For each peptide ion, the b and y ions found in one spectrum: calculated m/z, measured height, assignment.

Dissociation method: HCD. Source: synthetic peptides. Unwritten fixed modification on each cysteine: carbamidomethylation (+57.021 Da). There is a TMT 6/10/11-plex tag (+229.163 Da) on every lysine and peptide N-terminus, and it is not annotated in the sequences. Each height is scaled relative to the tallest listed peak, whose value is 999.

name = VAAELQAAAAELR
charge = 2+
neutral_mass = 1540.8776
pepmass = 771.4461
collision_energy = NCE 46
           m/z    intensidade     atribuição
============================================
       175.119            899             y1
       288.203            789             y2
       329.239            719             b1
       400.276            529             b2
       417.246             60             y3
       471.313            380             b3
       488.283             60             y4
       559.320             70             y5
       600.355            999             b4
       630.357             60             y6
       701.394             70             y7
       713.440            330             b5
       829.453             40             y8
       841.498            160             b6
       912.535             80             b7
       942.537            100             y9
       983.572             40             b8
      1054.609             20             b9
      1071.579             30            y10
      1142.616             40            y11
      1213.654             80            y12
$$$$

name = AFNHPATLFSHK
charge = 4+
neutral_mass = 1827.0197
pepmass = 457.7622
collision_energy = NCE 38
           m/z    intensidade     atribuição
============================================
       257.171            440           y2++
       300.687            190           y3++
       301.207            250             b1
       350.192            200           b4++
       374.221            140           y4++
       376.276            919             y1
       377.224             40          y8+++
       398.719             40           b5++
       430.763             70           y5++
       434.237            160           b6++
       448.276            380             b2
       481.287            100           y6++
       484.761            100           b7++
       513.335            400             y2
       516.806            110           y7++
       541.303             20           b8++
       562.319            999             b3
       565.332             70           y8++
       600.367            430             y3
       699.378            280             b4
       747.435            230             y4
       860.519             40             y5
       961.567             20             y6
$$$$

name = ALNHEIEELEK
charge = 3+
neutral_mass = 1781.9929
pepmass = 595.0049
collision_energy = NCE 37
           m/z    intensidade     atribuição
============================================
       301.207             40             b1
       333.200            659           b4++
       376.276            290             y1
       397.722            999           b5++
       414.291             90             b2
       454.264            140           b6++
       505.318            340             y2
       518.785            180           b7++
       528.334            799             b3
       583.306            100           b8++
       618.402            260             y3
       665.393            170             b4
       747.445            240             y4
       794.436            100             b5
       876.488            330             y5
       907.520             20             b6
       989.572            190             y6
      1036.562             10             b7
      1118.614             30             y7
$$$$

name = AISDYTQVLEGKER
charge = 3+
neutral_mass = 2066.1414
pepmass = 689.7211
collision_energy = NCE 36
           m/z    intensidade     atribuição
============================================
       175.119            390             y1
       301.207            410             b1
       304.162             40             y2
       359.724            470           y4++
       414.291            250             b2
       424.245             70           y5++
       480.787            110           y6++
       501.323            100             b3
       530.322             80           y7++
       594.351             80           y8++
       616.350            999             b4
       644.875             80           y9++
       661.419             20             y3
       718.441            280             y4
       726.406            529          y10++
       779.414            440             b5
       783.920             60          y11++
       827.436            280          y12++
       847.484            280             y5
       880.461            270             b6
       882.501             70          b12++
       883.978            230          y13++
       947.022            300          b13++
       960.568            400             y6
      1008.520            350             b7
      1059.636            200             y7
      1107.588            150             b8
      1187.695            110             y8
      1220.672             60             b9
      1288.742            100             y9
      1349.715             70            b10
      1451.806             40            y10
      1566.833             30            y11
      1653.865             40            y12
$$$$

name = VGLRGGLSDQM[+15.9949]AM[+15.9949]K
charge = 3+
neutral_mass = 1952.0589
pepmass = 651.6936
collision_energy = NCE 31
           m/z    intensidade     atribuição
============================================
       297.678             10           y3++
       328.226             30           b4++
       329.239             40             b1
       371.195             20           y4++
       376.276             80             y1
       441.790             10           b7++
       485.306             30           b8++
       523.311             50             y2
       542.819            999           b9++
       594.348             90             y3
       606.849            110          b10++
       680.366            100          b11++
       715.885             50          b12++
       789.402             30          b13++
       812.921             30          y13++
       869.442            120             y5
      1084.631             40             b9
      1212.690             30            b10
$$$$